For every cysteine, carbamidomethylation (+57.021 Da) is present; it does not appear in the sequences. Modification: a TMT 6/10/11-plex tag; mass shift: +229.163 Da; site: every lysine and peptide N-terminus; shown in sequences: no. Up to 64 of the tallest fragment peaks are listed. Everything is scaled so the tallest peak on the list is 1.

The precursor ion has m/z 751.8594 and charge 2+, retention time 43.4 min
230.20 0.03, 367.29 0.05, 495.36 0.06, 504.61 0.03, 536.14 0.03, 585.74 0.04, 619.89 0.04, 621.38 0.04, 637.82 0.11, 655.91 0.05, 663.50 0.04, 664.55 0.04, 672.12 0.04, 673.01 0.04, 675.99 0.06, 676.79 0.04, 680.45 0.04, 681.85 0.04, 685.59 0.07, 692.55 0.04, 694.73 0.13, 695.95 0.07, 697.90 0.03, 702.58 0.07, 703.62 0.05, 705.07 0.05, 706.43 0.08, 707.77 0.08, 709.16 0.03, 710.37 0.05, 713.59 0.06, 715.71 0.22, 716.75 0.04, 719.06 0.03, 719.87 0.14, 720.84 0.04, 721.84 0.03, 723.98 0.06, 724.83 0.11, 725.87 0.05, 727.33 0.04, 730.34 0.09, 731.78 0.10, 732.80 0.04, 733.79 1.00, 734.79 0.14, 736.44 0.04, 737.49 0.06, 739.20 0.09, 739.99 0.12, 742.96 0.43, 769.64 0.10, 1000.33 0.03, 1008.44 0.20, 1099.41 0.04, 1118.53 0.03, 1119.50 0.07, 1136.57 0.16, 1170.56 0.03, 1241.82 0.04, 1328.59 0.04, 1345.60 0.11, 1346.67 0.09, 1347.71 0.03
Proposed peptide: HQGQCCVAASR
How sure: very high
Modifications: only the fixed ones
Chemical formula: C56[13C]4H100N21[15N]O19S2
Calculated mass: 1501.7081 Da
Precursor error: -2.6 ppm
Bonds covered: 7 of 10
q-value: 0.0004
Species: Rattus norvegicus
Measured neutral mass: 1501.704 Da
Specificity: one end was not made by the enzyme
Assignments:
ion	m/z
y9	1008.44
y10	1136.57
b1	367.29
b2	495.36
b4	680.45
b6	1000.33
b7	1099.41
b8	1170.56
b10	1328.59
y10-18	1118.53
y10-17	1119.50
p-18^2+	742.96

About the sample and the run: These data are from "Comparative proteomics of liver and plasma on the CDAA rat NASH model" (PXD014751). This one is from Rattus norvegicus. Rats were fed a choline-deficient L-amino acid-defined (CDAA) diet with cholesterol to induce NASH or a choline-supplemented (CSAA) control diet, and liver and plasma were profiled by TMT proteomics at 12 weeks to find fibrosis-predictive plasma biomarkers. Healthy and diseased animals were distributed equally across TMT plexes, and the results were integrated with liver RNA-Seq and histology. Digest: trypsin. The spectra come from Orbitrap Fusion Lumos, and fragmentation was by CID. Fragment m/z values are accurate only to about 0.5.